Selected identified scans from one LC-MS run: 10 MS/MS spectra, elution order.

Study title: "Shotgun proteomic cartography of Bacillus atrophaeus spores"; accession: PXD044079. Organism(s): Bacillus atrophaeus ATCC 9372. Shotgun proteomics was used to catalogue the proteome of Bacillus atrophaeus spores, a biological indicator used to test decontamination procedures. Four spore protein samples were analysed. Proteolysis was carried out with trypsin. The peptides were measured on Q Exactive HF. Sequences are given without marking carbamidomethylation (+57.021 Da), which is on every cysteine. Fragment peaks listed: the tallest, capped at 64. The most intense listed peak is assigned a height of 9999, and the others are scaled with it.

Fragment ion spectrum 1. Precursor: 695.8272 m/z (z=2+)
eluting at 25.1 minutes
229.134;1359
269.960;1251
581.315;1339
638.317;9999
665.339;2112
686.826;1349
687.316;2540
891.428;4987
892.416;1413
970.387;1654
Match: DNNRPENVNYR
Assignment confidence: 90%
Protein: Lipoprotein (BATR1942_02175, A0ABN3Z653)
Annotation:
mz,ion
638.317,y10²⁺
665.339,y5
686.826,precursor-H2O²⁺
687.316,precursor-NH3²⁺
891.428,y7

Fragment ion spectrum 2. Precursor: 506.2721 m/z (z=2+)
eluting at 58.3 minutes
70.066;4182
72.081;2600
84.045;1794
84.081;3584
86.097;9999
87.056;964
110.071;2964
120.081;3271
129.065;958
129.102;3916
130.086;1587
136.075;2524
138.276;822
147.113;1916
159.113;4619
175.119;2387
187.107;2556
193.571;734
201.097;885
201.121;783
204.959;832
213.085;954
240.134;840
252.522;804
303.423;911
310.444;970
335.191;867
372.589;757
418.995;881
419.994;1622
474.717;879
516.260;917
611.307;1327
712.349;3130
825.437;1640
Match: SVITFESTK
Assignment confidence: 99%
Protein: Ribonuclease J (rnj, A0ABN3ZBL5)
Annotation:
mz,ion
72.081,imm. V
84.045,imm. E-H2O
84.081,imm. K-NH3
86.097,imm. L/I
120.081,imm. F
129.102,y1-H2O
130.086,y1-NH3
147.113,y1
159.113,a2
187.107,b2
335.191,y3
611.307,y5
712.349,y6
825.437,y7

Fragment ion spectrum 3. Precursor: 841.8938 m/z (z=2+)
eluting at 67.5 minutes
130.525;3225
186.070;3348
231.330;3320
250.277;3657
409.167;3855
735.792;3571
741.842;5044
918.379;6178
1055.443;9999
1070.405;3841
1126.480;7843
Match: SIENIAHSGYFSSDR
Assignment confidence: 90%
Protein: Alpha-1,4 glucan phosphorylase (BATR1942_13275, A0ABM5M046)
Annotation:
mz,ion
741.842,y13²⁺
918.379,y8
1055.443,y9
1126.480,y10

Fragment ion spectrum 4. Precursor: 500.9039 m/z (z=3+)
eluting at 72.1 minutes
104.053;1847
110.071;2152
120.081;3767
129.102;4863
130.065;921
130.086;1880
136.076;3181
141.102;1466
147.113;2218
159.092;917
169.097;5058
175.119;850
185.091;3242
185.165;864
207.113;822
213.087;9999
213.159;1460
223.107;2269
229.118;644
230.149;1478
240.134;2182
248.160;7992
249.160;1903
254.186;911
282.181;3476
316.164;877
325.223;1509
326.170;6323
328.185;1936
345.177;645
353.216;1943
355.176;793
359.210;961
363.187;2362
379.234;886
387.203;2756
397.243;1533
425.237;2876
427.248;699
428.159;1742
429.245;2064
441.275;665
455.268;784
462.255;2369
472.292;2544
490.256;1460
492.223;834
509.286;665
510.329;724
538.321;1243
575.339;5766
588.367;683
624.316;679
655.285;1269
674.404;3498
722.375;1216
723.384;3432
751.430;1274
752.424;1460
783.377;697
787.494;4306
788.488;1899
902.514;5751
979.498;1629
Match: MNFEPVKYDMAR
Assignment confidence: 90%
Protein: Uncharacterized N-acetyltransferase BATR1942_05340 (BATR1942_05340, A0ABM5LVW8)
Annotation:
mz,ion
104.053,imm. M
120.081,imm. F
136.076,imm. Y
175.119,y1
490.256,y8²⁺
492.223,y4
655.285,y5
783.377,y6
979.498,y8

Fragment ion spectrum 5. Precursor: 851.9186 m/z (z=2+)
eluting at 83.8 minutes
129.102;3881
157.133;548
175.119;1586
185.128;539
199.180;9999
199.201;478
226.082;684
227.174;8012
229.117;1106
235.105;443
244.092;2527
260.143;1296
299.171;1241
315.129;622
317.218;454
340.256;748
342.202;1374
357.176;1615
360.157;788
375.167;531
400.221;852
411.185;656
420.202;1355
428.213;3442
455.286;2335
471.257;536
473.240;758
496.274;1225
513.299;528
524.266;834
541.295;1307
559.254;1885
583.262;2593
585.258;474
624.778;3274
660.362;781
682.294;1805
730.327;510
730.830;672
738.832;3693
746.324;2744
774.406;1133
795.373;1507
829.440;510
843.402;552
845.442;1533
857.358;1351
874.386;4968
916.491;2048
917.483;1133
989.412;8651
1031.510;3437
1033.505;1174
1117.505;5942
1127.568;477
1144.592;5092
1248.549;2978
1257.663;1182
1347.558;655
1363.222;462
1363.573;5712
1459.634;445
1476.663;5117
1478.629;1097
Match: IILDMKDQYYNMR
Assignment confidence: 99%
Protein: Peptidase T (pepT, A0ABM5M2F4)
Annotation:
mz,ion
175.119,y1
199.180,a2
227.174,b2
229.117,LD internal
244.092,DQ internal
260.143,MK internal
340.256,b3
342.202,ILD internal
360.157,LDM internal
375.167,DMK internal
420.202,y3
455.286,b4
473.240,ILDM internal
559.254,y8²⁺
583.262,y4
624.778,y9²⁺
682.294,y10²⁺
730.327,y11-NH3²⁺
730.830,y11-NH3²⁺ iso1
738.832,y11²⁺
746.324,y5
795.373,y12²⁺
829.440,b7
843.402,precursor-NH3²⁺
857.358,y6-NH3
874.386,y6
989.412,y7
1117.505,y8
1248.549,y9
1363.573,y10
1459.634,y11-NH3
1476.663,y11

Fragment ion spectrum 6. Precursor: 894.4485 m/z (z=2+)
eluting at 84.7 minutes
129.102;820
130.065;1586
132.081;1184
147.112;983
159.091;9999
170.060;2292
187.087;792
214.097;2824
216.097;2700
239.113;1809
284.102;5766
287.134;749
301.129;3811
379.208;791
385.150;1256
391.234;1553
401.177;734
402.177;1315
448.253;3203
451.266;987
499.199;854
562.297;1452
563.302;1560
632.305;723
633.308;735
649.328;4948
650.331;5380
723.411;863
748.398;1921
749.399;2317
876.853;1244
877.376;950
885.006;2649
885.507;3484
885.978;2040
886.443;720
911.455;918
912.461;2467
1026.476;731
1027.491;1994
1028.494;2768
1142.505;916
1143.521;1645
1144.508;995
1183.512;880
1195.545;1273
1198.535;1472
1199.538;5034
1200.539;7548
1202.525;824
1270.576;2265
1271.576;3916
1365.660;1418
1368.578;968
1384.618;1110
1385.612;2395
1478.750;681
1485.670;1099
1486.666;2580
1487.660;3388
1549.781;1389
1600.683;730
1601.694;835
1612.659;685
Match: HTALGLSDNEAIDIYR
Assignment confidence: 90%
Protein: 2-oxoisovalerate dehydrogenase subunit alpha (BATR1942_10330, A0ABM5LYH4)
Annotation:
mz,ion
239.113,b2
451.266,y3
1195.545,y10
1365.660,y12
1478.750,y13
1549.781,y14
Another precursor seems to contribute: WNTNAGDDYVSNGPFK (2+, m/z 892.90): y1 147.112, b2 301.129, y3 391.234, b3 402.177, y4 448.253, y5 562.297, y6 649.328, y7 748.398, y8 911.455, y11 1198.535

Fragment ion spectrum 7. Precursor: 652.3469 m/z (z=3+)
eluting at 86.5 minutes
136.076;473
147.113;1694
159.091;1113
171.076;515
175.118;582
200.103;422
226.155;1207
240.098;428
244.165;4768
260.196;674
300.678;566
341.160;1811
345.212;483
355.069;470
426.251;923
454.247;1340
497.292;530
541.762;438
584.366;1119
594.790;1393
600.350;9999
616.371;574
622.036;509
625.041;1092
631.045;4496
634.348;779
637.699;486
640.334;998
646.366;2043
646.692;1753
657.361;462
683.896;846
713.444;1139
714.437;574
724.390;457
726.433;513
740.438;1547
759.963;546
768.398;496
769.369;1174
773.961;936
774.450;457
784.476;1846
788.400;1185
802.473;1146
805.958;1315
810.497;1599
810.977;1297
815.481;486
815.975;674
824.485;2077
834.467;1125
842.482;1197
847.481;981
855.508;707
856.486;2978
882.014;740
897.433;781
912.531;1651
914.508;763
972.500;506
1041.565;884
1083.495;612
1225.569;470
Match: QSAEKLEQEGAAIPGWIK
Assignment confidence: 99%
Protein: Enoyl-CoA hydratase/3-hydroxyacyl-CoA dehydrogenase (BATR1942_14340, A0ABM5M0Z0)
Annotation:
mz,ion
147.113,y1
159.091,imm. W
200.103,GAA internal
260.196,y2
300.678,y5²⁺
341.160,PGW internal
454.247,IPGW internal
541.762,b10-H2O²⁺
600.350,y5
640.334,b6-NH3
657.361,b6
713.444,y6
768.398,b7-H2O
769.369,b7-NH3
784.476,y7
855.508,y8
897.433,b8-NH3
912.531,y9
1041.565,y10
1083.495,b10-NH3
1225.569,b12-NH3

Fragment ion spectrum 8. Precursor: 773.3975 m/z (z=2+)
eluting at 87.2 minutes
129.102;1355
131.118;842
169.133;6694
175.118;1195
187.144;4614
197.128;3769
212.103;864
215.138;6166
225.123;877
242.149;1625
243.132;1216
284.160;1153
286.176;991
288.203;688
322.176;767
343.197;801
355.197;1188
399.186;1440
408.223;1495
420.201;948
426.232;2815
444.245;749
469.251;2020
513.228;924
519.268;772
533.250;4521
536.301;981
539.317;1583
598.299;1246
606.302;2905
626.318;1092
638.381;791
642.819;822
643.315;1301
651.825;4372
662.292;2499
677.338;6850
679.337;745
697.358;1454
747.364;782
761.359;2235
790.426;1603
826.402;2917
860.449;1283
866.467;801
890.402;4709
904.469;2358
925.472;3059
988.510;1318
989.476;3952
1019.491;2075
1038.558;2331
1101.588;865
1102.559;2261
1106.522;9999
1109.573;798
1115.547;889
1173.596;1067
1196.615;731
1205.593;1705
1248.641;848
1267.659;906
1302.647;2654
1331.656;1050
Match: TIASALVEVEPGGM(+15.99)R
Assignment confidence: 95%
Protein: Oxalate decarboxylase (BATR1942_14555, A0ABN3ZFJ5)
Annotation:
mz,ion
175.118,y1
187.144,a2
197.128,b2-H2O
212.103,PGG internal
215.138,b2
286.176,b3
343.197,IASA internal
355.197,b4-H2O
426.232,b5-H2O
444.245,b5
469.251,y5-CH4SO
533.250,y5
539.317,b6-H2O
638.381,b7-H2O
662.292,y6
697.358,y7-CH4SO
761.359,y7
826.402,y8-CH4SO
890.402,y8
925.472,y9-CH4SO
989.476,y9
1038.558,y10-CH4SO
1102.559,y10
1173.596,y11
1267.659,y13-CH4SO
1331.656,y13
Another precursor seems to contribute: ELPVSDNIASVNMR (2+, m/z 772.89): b2 243.132, y3 420.201, y4 519.268, y5 606.302, y6 677.338, y7 790.426, y8 904.469, y9 1019.491, y10 1106.522, y11 1205.593, y12 1302.647

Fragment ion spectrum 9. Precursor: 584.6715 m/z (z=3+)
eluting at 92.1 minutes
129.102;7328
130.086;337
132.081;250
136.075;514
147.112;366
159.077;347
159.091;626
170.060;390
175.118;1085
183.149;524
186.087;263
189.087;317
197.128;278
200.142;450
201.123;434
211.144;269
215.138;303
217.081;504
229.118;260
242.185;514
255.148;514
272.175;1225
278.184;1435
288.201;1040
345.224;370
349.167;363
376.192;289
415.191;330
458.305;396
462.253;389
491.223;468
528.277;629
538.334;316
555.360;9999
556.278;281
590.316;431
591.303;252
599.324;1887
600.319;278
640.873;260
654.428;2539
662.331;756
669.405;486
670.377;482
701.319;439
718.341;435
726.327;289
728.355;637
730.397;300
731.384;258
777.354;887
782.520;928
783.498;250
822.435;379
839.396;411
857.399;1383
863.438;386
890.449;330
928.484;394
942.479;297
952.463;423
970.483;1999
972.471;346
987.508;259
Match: GGGDKLAEELKVPLLGR
Assignment confidence: 99%
Protein: Iron-sulfur cluster carrier protein (BATR1942_19385, A0ABN3ZG69)
Annotation:
mz,ion
175.118,y1
183.149,PL-CO internal
197.128,VP internal
211.144,PL internal
242.185,KL internal
278.184,y5²⁺
345.224,y3
415.191,b5
458.305,y4
528.277,b6
538.334,y5-NH3
555.360,y5
590.316,b12-H2O²⁺
654.428,y6
669.405,y12²⁺
728.355,b8
782.520,y7
839.396,b9-H2O
857.399,b9
952.463,b10-H2O
970.483,b10

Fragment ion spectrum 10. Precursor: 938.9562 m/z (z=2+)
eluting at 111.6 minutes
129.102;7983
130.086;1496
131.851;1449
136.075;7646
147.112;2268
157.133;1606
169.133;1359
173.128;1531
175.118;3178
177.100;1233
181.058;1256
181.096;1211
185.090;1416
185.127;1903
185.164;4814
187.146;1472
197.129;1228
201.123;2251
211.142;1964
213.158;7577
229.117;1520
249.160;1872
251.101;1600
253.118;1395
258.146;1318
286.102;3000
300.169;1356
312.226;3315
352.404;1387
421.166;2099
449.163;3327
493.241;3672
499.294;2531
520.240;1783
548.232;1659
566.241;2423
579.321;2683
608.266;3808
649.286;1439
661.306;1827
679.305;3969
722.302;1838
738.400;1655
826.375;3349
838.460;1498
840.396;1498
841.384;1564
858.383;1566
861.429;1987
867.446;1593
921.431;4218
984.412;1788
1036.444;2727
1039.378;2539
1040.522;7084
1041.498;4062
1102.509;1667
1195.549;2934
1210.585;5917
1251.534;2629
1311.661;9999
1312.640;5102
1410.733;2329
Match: ESSYVTGITLFADGGMTK
Assignment confidence: 90%
Protein: Glucose-1-dehydrogenase (BATR1942_20675, A0ABM5M4J9)
Annotation:
mz,ion
129.102,y1-H2O
130.086,y1-NH3
136.075,imm. Y
147.112,y1
258.146,VTG internal
286.102,b3-H2O
449.163,b4-H2O
493.241,y5
548.232,b5-H2O
566.241,b5
608.266,y6
649.286,b6-H2O
661.306,y7-H2O
679.305,y7
826.375,y8
1040.522,y10
1311.661,y13
1410.733,y14